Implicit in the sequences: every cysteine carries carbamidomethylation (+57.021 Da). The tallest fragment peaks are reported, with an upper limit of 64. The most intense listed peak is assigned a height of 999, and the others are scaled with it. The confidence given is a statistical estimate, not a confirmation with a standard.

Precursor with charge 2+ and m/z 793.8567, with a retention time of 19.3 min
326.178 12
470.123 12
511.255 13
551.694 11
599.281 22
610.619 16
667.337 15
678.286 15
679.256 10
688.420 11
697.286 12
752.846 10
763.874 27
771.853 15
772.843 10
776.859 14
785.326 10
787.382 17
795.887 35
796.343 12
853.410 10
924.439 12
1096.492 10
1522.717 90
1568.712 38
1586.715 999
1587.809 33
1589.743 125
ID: KSQM(ox)GDAADYSEIR
Chance of being right: 0.90
Mods: oxidation on M4
Calculated monoisotopic mass: 1585.7042 Da
Matched intensity: 67%
Bonds covered: 4 of 13
Measured neutral mass: 1585.699 Da
Residues whose order the peaks leave open: K1-M4, G5-D6, A8-D9, Y10-R14
Interpreted peaks:
  326.178 b3-H2O
  599.281 b6-CH4SO
  667.337 y5
  853.410 y7
  924.439 y8
  1096.492 y10
  1586.715 prec

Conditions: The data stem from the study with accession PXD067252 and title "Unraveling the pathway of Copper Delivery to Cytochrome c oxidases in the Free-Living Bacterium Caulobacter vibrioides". The sample material stems from Caulobacter vibrioides NA1000. Sample conditions: strain: NA1000; material: whole cells. Cleavage enzyme: trypsin. The instrument used was timsTOF Pro.